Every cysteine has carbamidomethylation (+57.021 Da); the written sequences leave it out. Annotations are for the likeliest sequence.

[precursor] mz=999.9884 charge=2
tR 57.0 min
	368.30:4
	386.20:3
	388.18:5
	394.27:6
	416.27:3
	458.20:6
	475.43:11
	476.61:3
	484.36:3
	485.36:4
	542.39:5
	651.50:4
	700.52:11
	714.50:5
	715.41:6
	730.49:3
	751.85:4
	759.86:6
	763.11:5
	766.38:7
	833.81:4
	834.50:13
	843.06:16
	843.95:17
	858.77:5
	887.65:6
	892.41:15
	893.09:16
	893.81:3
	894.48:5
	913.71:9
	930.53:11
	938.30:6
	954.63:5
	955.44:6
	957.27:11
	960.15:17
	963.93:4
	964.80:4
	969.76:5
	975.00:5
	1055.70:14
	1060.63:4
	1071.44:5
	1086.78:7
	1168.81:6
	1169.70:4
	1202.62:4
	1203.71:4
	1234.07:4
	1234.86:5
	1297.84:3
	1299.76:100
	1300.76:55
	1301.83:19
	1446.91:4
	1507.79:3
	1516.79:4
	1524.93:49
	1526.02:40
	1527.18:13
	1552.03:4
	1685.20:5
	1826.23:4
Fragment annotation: b(4) 475.43, b(4)+i 476.61, b(6) 700.52, y(12)^2 714.50, y(13)^2 763.11, y(6) 766.38, y(14)^2 843.06, y(15)^2 892.41, y(7) 913.71, y(9) 1055.70, b(10) 1086.78, y(10) 1202.62, y(11) 1299.76, y(11)+i 1300.76, y(13)-NH3 1507.79, y(13) 1524.93, y(13)+i 1526.02, b(14) 1552.03
Ranking: {"SKVCPKPFAAFGTCSWR": 0.99}
PTMs: only the fixed ones
Cleavages seen: 10 of 16
Stretches of unproven order: S1-K2, G12-C14, S15-R17

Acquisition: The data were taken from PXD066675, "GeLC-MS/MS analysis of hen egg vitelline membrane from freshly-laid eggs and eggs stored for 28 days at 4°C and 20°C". Taxon: Gallus gallus. Recorded for this sample: strain: Lohmann Tradition laying hens; material: egg vitelline membrane; time: 0 days (freshly laid); treatment: none (freshly laid). Digestion was done with trypsin. Measured on LTQ Orbitrap Velos. Fragments were measured at unit resolution, so match them within 0.5 m/z.